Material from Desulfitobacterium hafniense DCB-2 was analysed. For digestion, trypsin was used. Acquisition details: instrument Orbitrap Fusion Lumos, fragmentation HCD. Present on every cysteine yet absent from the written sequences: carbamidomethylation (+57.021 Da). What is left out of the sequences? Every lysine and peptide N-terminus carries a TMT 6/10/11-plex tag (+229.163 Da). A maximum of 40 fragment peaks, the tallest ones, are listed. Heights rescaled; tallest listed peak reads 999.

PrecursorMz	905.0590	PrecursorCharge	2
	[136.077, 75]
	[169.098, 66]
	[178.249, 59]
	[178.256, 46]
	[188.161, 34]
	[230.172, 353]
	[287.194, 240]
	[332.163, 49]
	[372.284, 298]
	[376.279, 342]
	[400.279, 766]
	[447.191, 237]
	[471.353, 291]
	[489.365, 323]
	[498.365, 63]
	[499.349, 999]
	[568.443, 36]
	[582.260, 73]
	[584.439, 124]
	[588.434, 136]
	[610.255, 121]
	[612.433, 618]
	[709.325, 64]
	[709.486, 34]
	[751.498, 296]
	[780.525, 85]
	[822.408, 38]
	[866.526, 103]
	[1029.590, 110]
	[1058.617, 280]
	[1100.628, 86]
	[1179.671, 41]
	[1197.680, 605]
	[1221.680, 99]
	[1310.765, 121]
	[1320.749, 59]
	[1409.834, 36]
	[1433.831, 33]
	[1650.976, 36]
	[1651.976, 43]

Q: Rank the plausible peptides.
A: GLVLPAYDYVLK (firm, 99%)

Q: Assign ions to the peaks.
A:
y1 376.279
y2 489.365
y3 588.434
y4 751.498
y5 866.526
y6 1029.590
y7 1100.628
y8 1197.680
y9 1310.765
y10 1409.834
b1 287.194
b2 400.279
b3 499.349
b4 612.433
b5 709.486
b6 780.525
b8 1058.617
b9 1221.680
b10 1320.749
b11 1433.831
y8-H2O 1179.671
a2 372.284
a3 471.353
a4 584.439
internal PA 169.098
internal PAY 332.163
internal PAYD 447.191
internal PAYDY 610.255
internal PAYDYV 709.325
Imm-Y 136.077
intact tag 230.172

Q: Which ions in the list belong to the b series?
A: b1, b2, b3, b4, b5, b6, b8, b9, b10 and b11.

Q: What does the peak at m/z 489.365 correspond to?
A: It is y2 at m/z 489.365: the last 2 residues (LK), charge 1+.

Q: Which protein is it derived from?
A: Glycine--tRNA ligase alpha subunit (glyQ, B8FUJ1), residues 227 to 238.

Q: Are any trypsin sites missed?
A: The peptide contains none.